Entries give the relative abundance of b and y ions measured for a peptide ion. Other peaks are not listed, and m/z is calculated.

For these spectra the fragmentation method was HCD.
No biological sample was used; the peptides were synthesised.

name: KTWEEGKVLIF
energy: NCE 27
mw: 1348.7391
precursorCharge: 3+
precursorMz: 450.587
mz_values: [166.086, 230.150, 279.170, 366.172, 416.229, 430.219, 479.753, 536.295, 545.272, 592.837, 674.314, 676.439, 731.336, 859.431, 958.499, 1071.583]
intensity_values: [100, 4, 4, 2, 2, 2, 8, 39, 6, 11, 6, 2, 3, 12, 6, 6]
ion: ["y1", "b2", "y2", "b6(2+)", "b3", "b7(2+)", "b8(2+)", "b9(2+)", "b4", "b10(2+)", "b5", "y6", "b6", "b7", "b8", "b9"]

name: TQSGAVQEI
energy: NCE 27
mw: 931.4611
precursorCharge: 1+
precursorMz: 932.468
mz_values: [230.114, 317.146, 389.203, 445.204, 488.271, 544.273, 672.331, 703.362, 801.374]
intensity_values: [54, 19, 42, 69, 24, 100, 43, 34, 77]
ion: ["b2", "b3", "y3", "b5", "y4", "b6", "b7", "y7", "b8"]

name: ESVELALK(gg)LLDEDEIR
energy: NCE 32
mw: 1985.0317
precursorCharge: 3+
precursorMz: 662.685
mz_values: [175.119, 217.082, 288.203, 316.150, 417.246, 445.193, 532.273, 558.277, 622.828, 629.314, 661.315, 679.370, 714.888, 742.398, 771.430, 776.342, 835.952, 889.426, 984.536, 1002.510, 1244.648, 1357.732, 1428.769]
intensity_values: [9, 10, 14, 6, 11, 5, 16, 1, 24, 4, 31, 15, 11, 3, 8, 100, 4, 78, 3, 61, 14, 5, 2]
ion: ["y1", "b2", "y2", "b3", "y3", "b4", "y4", "b5", "y9(2+)", "b6", "y5", "y10(2+)", "y11(2+)", "b7", "y12(2+)", "y6", "y13(2+)", "y7", "b8", "y8", "y9", "y10", "y11"]